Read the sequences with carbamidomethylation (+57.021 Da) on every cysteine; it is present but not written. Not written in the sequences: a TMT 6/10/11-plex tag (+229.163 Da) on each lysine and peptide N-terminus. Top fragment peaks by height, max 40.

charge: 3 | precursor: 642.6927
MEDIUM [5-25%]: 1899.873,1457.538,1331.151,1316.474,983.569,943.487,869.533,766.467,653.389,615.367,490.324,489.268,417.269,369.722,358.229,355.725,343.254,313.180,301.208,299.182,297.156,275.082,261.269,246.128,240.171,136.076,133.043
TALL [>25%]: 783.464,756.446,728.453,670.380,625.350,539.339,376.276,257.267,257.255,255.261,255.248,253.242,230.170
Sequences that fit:
- AGSPTLLNCLMYK (0.99)
Elemental formula: C80[13C]8H146N18[15N]2O23S2; Monoisotopic mass: 1925.0520 Da; Matched intensity: 56%; Bond coverage: 9 of 12; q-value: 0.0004
Peak labels: 133.04 (imm. C(cam)); 136.08 (imm. Y); 230.17 (tag ion); 275.08 (internal NC); 301.21 (b1+); 358.23 (b2+); 376.28 (y1+); 417.27 (a3+); 539.34 (y2+); 625.35 (b5-H2O+); 670.38 (y3+); 728.45 (a6+); 756.45 (b6+); 783.46 (y4+); 869.53 (b7+); 943.49 (y5+); 983.57 (b8+)

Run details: Organism of origin: Cyprinodon variegatus. The digest was prepared with trypsin. Source instrument: LTQ Orbitrap Elite.